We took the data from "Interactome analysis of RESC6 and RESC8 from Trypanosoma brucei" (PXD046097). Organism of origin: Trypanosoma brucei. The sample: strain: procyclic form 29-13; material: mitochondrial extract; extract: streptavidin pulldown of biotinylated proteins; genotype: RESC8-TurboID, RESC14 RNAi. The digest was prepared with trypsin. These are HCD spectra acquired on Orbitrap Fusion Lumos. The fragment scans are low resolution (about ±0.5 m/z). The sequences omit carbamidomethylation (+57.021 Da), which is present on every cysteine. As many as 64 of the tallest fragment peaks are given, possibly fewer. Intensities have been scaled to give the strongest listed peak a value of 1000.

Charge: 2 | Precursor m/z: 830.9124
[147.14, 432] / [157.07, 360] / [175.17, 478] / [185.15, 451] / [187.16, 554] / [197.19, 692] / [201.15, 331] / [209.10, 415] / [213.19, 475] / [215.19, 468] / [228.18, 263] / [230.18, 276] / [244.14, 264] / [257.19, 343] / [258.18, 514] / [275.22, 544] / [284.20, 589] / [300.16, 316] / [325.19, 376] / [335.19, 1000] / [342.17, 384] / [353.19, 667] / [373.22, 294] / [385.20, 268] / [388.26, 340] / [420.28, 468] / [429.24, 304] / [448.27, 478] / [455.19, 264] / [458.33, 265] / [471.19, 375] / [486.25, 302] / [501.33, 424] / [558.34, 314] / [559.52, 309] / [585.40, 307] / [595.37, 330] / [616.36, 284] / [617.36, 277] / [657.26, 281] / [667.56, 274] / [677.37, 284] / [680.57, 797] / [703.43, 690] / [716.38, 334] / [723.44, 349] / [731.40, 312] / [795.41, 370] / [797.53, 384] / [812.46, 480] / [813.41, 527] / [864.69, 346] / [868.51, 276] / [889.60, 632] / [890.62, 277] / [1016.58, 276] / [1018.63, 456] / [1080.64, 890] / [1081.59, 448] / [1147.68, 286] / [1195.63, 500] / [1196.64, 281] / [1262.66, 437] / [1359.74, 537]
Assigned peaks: 147.14 [y1] | 275.22 [y2] | 388.26 [y3] | 501.33 [y4] | 616.36 [y5] | 703.43 [y6] | 889.60 [y7] | 1018.63 [y8] | 1147.68 [y9] | 1262.66 [y10] | 1359.74 [y11] | 680.57 [y11 2+] | 215.19 [b2] | 257.19 [y2-H2O] | 197.19 [b2-H2O] | 284.20 [b3-H2O] | 187.16 [a2] | 890.62 [y7 isotope]
Putative peptide: LTSPDEEWSDLIQK [0.99]
PTMs: none | Intensity explained: 33% | Cleavages seen: 12 of 13 | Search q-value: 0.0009 | From protein: Uncharacterized protein (Tb09.160.1610, Q38FM9) | Protein positions: 408-421 | Order not shown by the fragments: L1-T2